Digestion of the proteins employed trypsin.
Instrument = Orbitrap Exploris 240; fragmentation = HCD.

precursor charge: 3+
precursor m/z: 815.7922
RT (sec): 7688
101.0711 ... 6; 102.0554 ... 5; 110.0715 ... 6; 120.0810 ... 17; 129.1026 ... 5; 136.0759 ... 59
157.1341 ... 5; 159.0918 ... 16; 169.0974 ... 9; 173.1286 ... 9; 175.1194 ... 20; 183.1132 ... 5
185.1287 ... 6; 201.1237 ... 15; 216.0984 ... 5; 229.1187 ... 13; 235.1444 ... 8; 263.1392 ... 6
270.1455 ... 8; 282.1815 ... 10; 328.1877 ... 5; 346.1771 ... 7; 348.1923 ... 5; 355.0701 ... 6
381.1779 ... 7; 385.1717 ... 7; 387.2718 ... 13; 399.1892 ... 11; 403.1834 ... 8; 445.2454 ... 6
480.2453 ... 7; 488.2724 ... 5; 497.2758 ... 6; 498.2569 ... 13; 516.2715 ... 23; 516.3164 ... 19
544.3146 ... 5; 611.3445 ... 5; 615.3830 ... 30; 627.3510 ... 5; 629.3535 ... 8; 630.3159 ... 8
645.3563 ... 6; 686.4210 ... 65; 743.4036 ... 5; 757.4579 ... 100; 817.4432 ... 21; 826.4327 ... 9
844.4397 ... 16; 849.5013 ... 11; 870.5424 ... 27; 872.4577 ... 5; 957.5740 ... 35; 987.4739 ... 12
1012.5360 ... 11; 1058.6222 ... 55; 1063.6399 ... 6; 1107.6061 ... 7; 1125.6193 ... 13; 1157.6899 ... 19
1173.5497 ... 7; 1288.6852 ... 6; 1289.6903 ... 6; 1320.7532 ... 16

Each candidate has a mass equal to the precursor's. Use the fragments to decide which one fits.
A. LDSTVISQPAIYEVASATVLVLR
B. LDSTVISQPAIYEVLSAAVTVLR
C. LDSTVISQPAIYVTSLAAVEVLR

LDSTVISQPAIYVTSLAAVEVLR, candidate C. Matching b and y ions: 11 for A, 11 for B and 18 for C.

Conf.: 0.99
Peak labels: imm. Q (101.07); imm. E (102.06); imm. Y (136.08); internal AI-CO (157.13); internal PA (169.10); y1 (175.12); internal AI (185.13); a2 (201.12); internal SQ (216.10); b2 (229.12); internal YV-CO (235.14); internal YV (263.14); internal PAI (282.18); internal VEV (328.19); internal AIY (348.19); y3 (387.27); b4-H2O (399.19); internal DSTV (403.18); internal PAIY (445.25); a5 (488.27); b5-H2O (498.26); b5 (516.27); y4 (516.32); internal PAIYV (544.31); b6-H2O (611.34); y5 (615.38); b6 (629.35); y6 (686.42); y7 (757.46); b8-H2O (826.43); b8 (844.44); y8 (870.54); y9 (957.57); b10 (1012.54); y10 (1058.62); b11-H2O (1107.61); b11 (1125.62); y11 (1157.69); b12 (1288.69); b12 M+1 (1289.69); y12 (1320.75)